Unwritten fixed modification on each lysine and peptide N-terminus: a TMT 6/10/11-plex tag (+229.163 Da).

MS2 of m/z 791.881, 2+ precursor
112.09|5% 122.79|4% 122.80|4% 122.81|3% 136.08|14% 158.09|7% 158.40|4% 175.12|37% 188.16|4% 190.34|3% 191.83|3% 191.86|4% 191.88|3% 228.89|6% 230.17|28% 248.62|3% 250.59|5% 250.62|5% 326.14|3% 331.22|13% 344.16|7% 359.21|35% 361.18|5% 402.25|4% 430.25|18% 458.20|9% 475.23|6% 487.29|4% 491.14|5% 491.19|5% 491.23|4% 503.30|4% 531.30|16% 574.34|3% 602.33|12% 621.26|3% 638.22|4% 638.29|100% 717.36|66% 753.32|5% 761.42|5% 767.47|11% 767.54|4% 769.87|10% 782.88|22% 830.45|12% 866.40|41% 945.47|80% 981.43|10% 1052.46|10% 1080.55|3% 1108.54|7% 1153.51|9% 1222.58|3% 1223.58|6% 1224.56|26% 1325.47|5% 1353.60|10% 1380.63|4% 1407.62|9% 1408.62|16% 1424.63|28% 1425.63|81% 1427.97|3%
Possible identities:
* EATADIDYNGER: confident
Mods: only the fixed ones; Elemental formula: C63[13C]4H104N17[15N]O26; Theoretical neutral mass: 1581.7474 Da; Matched intensity: 69%; Backbone bonds with an ion: 10 of 11; Observed mass: 1581.747 Da
Assignments: {"112.09": "Imm-R-NH3", "136.08": "Imm-Y", "158.09": "y1-NH3+", "175.12": "y1+", "230.17": "intact tag", "331.22": "a1+", "344.16": "y3-NH3+", "359.21": "b1+", "361.18": "y3+", "402.25": "a2+", "430.25": "b2+", "458.20": "y4-NH3+", "475.23": "y4+", "503.30": "a3+", "531.30": "b3+", "574.34": "a4+", "602.33": "b4+", "621.26": "y5-NH3+", "638.29": "y5+", "717.36": "b5+", "753.32": "y6+", "782.88": "prec-H2O++", "830.45": "b6+", "866.40": "y7+", "945.47": "b7+", "981.43": "y8+", "1052.46": "y9+", "1108.54": "b8+", "1153.51": "y10+", "1222.58": "b9+", "1224.56": "y11+"}

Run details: The sample under study is from Lacticaseibacillus rhamnosus. Digestion: trypsin. Ion dissociation was performed by HCD.